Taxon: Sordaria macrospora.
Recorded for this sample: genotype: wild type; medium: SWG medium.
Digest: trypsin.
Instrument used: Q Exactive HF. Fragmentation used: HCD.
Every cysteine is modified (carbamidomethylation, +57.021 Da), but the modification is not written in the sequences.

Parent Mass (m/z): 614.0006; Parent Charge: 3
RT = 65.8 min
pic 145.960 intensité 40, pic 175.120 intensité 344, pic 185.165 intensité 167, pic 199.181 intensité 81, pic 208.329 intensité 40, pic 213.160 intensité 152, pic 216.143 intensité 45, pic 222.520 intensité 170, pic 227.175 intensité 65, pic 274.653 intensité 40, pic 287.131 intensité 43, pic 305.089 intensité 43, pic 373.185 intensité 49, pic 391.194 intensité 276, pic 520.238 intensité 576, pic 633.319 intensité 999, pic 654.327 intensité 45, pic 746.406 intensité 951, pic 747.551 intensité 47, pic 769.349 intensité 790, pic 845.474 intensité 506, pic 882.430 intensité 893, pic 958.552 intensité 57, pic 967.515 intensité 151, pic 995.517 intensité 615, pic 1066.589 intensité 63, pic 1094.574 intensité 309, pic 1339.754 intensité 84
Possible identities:
1. GPVREDDILVLLESER (confidence 99%)
Modifications: none; Error: +3.4 ppm; Matched intensity: 91%; Bond coverage: 9 of 15; Taxon: Sordaria macrospora; Precursor neutral mass: 1838.980 Da; Order taken from the database: G1-D6, S14-E15
Identified fragments:
ion	m/z
y1	175.120
y3	391.194
y4	520.238
y5	633.319
y6	746.406
y7	845.474
y8	958.552
b6	654.327
b7	769.349
b8	882.430
b9	995.517
b10	1094.574
y2-NH3	287.131
y3-H2O	373.185
a10	1066.589
int(LV-CO)	185.165
int(IL-CO)	199.181
int(LV)	213.160
int(IL)	227.175